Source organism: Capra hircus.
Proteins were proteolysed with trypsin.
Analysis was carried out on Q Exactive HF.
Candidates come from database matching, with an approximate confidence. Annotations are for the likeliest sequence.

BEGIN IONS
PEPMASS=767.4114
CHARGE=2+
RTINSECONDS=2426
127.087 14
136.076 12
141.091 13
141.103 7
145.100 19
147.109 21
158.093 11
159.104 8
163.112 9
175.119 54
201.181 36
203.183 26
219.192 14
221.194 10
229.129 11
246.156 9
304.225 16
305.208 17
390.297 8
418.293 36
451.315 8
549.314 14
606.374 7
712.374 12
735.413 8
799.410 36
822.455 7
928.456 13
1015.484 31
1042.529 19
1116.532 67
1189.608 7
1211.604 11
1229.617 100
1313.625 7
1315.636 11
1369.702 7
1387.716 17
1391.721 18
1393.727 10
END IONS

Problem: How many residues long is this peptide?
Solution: Peptide length = 11 residues.

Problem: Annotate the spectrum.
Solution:
- y1, 175.119
- y2, 246.156
- y5, 549.314
- y6, 712.374
- y7, 799.410
- y8, 928.456
- y9, 1015.484
- y10, 1116.532
- b1, 418.293
- b3, 606.374
- b4, 735.413
- b5, 822.455
- b7, 1042.529
- b8, 1189.608
- y1-NH3, 158.093
- y2-NH3, 229.129
- a1, 390.297
- immonium Y, 136.076

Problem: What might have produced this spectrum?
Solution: [+304.2054]-LTSESYGFVAR, 99%

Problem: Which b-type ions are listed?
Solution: b1, b3, b4, b5, b7 and b8.

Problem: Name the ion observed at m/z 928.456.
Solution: The ion observed at m/z 928.456 is y8. It represents the last 8 residues (ESYGFVAR), charge 1+.

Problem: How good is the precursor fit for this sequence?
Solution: Referenced to the computed m/z of 767.4144, the error is -3.9 ppm.